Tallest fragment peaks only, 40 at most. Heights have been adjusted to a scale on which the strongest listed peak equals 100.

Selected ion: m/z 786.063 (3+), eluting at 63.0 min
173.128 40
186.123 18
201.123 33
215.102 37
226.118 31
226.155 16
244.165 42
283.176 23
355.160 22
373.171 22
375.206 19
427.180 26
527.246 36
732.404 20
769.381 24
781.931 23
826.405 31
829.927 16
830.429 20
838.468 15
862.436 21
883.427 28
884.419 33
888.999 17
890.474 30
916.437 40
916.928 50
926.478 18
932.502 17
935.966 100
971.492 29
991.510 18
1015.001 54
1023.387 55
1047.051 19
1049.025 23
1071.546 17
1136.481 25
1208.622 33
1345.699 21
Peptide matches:
  VDISAPDVDVHGPDWHLKMPK | probable, 90%
Formula: C106H162N28O31S; Calculated monoisotopic mass: 2355.1682 Da; Share of listed intensity explained: 37%; Bond coverage: 9 of 20; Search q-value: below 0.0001; Protein match: AHNAK nucleoprotein (Ahnak, E9Q616); Stretches of unproven order: V1-D2, P6-D7, V8-V10, G12-K18, P20-K21
Assigned peaks: y2+ (244.17); y3+ (375.21); y10+ (1208.62); y11+ (1345.70); y14++ (829.93); y16++ (935.97); y17++ (971.49); y18++ (1015.00); y19++ (1071.55); b2+ (215.10); y2-H2O+ (226.16); PDVD internal (427.18); y14++ 13C (830.43)

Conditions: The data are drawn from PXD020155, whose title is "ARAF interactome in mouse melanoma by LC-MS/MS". The biological material was derived from Mus musculus. Digest: trypsin. Acquired on Q Exactive HF-X with HCD.